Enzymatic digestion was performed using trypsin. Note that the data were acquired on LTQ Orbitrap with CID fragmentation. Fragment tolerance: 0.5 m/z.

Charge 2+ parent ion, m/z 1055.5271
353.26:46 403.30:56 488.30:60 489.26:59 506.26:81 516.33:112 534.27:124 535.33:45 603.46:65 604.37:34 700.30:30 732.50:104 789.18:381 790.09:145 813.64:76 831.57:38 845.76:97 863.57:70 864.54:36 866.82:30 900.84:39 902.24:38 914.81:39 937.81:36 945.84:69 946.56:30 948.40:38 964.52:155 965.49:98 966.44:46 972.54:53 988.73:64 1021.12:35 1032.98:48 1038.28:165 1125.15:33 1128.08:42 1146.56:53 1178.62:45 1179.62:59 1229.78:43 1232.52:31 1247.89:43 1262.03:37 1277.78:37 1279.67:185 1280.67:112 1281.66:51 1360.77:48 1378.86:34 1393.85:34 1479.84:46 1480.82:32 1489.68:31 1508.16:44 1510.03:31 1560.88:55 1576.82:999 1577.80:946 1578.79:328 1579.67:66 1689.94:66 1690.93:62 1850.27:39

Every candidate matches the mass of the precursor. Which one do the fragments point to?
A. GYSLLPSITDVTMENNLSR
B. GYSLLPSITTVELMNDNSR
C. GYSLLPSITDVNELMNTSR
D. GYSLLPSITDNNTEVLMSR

GYSLLPSITDVTMENNLSR, candidate A. Matched b and y ion counts: 20 for A, 12 for B, 13 for C and 12 for D.

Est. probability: 0.99
Ion assignments: 403.30 -> b(4)-H2O | 506.26 -> a(5) | 516.33 -> b(5)-H2O | 534.27 -> b(5) | 535.33 -> b(5) 13C | 700.30 -> b(7)-H2O | 732.50 -> y(6) | 789.18 -> y(14)++ | 813.64 -> b(8)-H2O | 831.57 -> b(8) | 845.76 -> y(15)++ | 863.57 -> y(7) | 864.54 -> y(7) 13C | 902.24 -> y(16)++ | 946.56 -> y(8)-H2O | 964.52 -> y(8) | 965.49 -> y(8) 13C | 1146.56 -> b(11) | 1178.62 -> y(10) | 1229.78 -> b(12)-H2O | 1279.67 -> y(11) | 1280.67 -> y(11) 13C | 1360.77 -> b(13)-H2O | 1378.86 -> b(13) | 1576.82 -> y(14) | 1577.80 -> y(14) 13C | 1689.94 -> y(15) | 1690.93 -> y(15) 13C